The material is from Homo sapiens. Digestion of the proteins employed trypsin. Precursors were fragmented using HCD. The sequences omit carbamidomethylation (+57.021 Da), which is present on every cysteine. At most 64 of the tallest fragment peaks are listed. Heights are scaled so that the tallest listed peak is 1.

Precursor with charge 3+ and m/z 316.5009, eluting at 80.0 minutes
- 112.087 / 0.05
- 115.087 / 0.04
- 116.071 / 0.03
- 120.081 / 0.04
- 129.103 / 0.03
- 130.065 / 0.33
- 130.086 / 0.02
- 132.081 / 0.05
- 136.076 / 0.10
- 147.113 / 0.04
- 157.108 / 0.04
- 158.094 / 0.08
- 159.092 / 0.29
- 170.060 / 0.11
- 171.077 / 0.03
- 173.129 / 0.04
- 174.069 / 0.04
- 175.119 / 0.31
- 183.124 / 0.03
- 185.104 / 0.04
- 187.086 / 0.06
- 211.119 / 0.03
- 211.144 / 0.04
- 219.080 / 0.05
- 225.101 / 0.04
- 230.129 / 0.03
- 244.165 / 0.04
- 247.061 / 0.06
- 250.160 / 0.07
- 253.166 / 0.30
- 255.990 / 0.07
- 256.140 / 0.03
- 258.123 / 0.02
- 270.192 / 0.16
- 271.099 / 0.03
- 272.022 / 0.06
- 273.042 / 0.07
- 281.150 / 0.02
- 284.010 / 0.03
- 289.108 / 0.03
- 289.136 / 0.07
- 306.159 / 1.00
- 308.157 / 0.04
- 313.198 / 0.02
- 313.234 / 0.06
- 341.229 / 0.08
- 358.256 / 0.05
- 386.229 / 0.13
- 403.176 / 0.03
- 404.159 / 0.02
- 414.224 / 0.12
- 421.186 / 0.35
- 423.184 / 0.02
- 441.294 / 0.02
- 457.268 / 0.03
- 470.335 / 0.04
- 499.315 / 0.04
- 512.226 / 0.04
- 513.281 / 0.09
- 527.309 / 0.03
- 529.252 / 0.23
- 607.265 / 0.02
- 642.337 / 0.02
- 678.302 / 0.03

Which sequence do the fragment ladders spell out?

Precursor at m/z 316.5009 and 3+, hence neutral mass 946.481 Da.

The y ions, taken from the C-terminus, build up from water plus a proton (19.018):
y1 175.119: +156.101 = R
y2 306.159: +131.040 = M
y3 421.186: +115.027 = D
y4 607.265: +186.079 = W
y5 678.302: +71.037 = A
Spacing between the final y ion and MH+: 269.19 = a gap (could be L/I + R, in either order)

b ions: N-terminus first, starting mass one proton (1.007):
b2 270.192: +269.185 = a gap (could be L/I + R, in either order)
b3 341.229: +71.037 = A
b4 527.309: +186.080 = W
b5 642.337: +115.028 = D
The last b ion falls 287.14 short of MH+ minus water, which corresponds to a gap (could be M + R, or T + W, in either order)

What the steps support is <269.185>AWDMR; they leave the rest open.

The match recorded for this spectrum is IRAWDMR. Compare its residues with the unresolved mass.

The gap of 269.185 is IR, calculated 269.185.
Peptide mass: 946.481 Da (calculated).

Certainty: 0.99
Annotation: 175.119 is y_1, 306.159 is y_2, 421.186 is y_3, 607.265 is y_4, 678.302 is y_5, 270.192 is b_2, 341.229 is b_3, 527.309 is b_4, 642.337 is b_5, 157.108 is y_1-H2O, 158.094 is y_1-NH3, 289.136 is y_2-NH3, 403.176 is y_3-H2O, 404.159 is y_3-NH3, 253.166 is b_2-NH3, 313.234 is a_3, 499.315 is a_4, 230.129 is internal-AW-CO, 258.123 is internal-AW, 414.224 is internal-RAW, 529.252 is internal-RAWD, 112.087 is R-NH3 immonium, 159.092 is W immonium